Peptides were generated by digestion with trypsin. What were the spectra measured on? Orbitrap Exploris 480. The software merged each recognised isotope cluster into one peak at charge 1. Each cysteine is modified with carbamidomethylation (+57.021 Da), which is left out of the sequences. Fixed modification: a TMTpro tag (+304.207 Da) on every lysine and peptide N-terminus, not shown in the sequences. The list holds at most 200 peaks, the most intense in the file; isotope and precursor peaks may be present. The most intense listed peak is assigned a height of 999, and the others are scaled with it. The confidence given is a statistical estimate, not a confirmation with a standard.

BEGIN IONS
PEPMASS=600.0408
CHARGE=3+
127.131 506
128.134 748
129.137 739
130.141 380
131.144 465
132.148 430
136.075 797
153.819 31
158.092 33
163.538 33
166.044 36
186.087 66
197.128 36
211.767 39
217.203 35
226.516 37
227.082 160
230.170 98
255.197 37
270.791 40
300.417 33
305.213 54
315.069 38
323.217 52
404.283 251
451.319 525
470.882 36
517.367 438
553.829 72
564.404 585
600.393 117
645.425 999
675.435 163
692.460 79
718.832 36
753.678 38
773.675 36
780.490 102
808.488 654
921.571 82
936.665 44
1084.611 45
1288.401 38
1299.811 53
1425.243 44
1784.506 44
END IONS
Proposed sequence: VIQYLNAQLK 99%
Modified residues: only the fixed ones
Chemical formula: C71[13C]14H142N16[15N]4O21
Intensity explained: 86%
Cleavages seen: 8 of 9
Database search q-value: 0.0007
Order not shown by the fragments: N6-A7
What each peak is: b3+ (645.425), immonium Y (136.075), reporter ion (128.134), reporter ion (129.137), b4+ (808.488), y2+ (564.404), y1+ (451.319), reporter ion (127.131), reporter ion (131.144), b2+ (517.367), reporter ion (132.148), reporter ion (130.141), b1+ (404.283), y3-NH3+ (675.435), a4+ (780.490), b5+ (921.571), y3+ (692.460), NA internal (186.087), intact tag (305.213), NA-CO internal (158.092)